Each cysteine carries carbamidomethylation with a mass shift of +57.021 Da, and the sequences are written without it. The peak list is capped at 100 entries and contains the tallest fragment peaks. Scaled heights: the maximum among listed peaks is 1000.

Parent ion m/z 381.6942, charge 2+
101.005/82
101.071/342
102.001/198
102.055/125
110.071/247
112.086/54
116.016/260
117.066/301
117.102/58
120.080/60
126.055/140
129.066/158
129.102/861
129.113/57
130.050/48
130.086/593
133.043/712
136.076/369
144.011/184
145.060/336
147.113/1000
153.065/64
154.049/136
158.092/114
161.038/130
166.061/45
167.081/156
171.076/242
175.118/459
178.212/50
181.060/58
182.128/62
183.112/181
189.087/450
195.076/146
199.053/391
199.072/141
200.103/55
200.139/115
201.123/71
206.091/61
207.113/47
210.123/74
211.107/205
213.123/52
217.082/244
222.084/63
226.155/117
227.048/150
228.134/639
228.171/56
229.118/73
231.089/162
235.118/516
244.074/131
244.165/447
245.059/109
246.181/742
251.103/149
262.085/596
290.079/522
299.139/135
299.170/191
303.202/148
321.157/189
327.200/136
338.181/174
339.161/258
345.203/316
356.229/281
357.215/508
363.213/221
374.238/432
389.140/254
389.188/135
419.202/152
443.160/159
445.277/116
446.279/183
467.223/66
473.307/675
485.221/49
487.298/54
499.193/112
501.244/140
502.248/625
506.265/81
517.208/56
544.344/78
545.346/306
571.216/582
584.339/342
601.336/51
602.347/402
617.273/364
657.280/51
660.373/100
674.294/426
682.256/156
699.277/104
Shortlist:
1) CEVAGVK (confidence 0.99)
Modified residues: only the fixed ones; Chemical formula: C31H55N9O11S; Explained intensity: 39%; Bond coverage: 6 of 6; Measured neutral mass: 761.374 Da
Marked peaks: y1 147.113, y1-18 129.102, y2 246.181, a1 133.043, y5 473.307, VAG internal 228.134, a2 262.085, y1-17 130.086, b2 290.079, y4-17 357.215, y4 374.238, y6 602.347, y6-18 584.339, y4-18 356.229, y3 303.202, VAGV internal 327.200, immonium E 102.055, b5-18 499.193, b5 517.208, y2-18 228.171

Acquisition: The proteins underwent trypsin digestion. Instrument of acquisition: Orbitrap Fusion Lumos.